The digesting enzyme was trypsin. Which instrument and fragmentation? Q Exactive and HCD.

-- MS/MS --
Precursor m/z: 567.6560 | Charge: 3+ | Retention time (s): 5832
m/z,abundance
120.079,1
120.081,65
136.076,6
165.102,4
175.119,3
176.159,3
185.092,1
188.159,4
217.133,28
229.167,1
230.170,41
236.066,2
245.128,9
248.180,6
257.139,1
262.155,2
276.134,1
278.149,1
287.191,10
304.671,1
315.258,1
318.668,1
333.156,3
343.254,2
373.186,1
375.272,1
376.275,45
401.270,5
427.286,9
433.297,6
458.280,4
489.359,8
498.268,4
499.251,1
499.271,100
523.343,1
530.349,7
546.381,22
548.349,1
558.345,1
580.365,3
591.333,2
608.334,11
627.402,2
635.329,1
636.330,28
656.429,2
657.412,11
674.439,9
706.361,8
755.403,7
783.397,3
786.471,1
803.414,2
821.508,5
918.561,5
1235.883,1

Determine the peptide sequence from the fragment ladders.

The precursor, m/z 567.6560 with charge state 3+, has neutral mass 1699.946 Da.

Stepping through the y ions from the C-terminus, beginning from water plus a proton (19.018):
y1 376.275: +357.257 = K(+229.16)
y2 489.359: +113.084 = L/I
y3 546.381: +57.022 = G
y4 674.439: +128.058 = Q
y5 821.508: +147.069 = F
y6 918.561: +97.053 = P
From the last y ion up to MH+: 782.39 = an unresolved gap

b ladder (N-terminus first), start = proton (1.007):
b1 287.191: +286.184 = G with the terminal +229.16
b3 499.271: +212.080 = maybe D + P; order not shown
b4 636.330: +137.059 = H
b5 783.397: +147.067 = F

Putting the steps together: (tmt)-G<212.080>HFPFQGLK(tmt). This is not a full sequence. L is written for L/I.

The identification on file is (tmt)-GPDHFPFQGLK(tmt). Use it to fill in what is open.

The gap of 212.080 is PD, calculated 212.080.
Total: 1699.945 Da calculated, 1699.946 Da from the precursor.

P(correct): 0.99
Fragment annotation: 120.081 Imm-F, 217.133 internal-FP-CO, 230.170 intact tag, 245.128 internal-FP, 276.134 internal-FQ, 287.191 b1, 318.668 b4^2, 333.156 internal-FQG, 373.186 internal-PFQ, 376.275 y1, 489.359 y2, 499.271 b3, 546.381 y3, 608.334 a4, 636.330 b4, 656.429 y4-H2O, 657.412 y4-NH3, 674.439 y4, 755.403 a5, 783.397 b5, 821.508 y5, 918.561 y6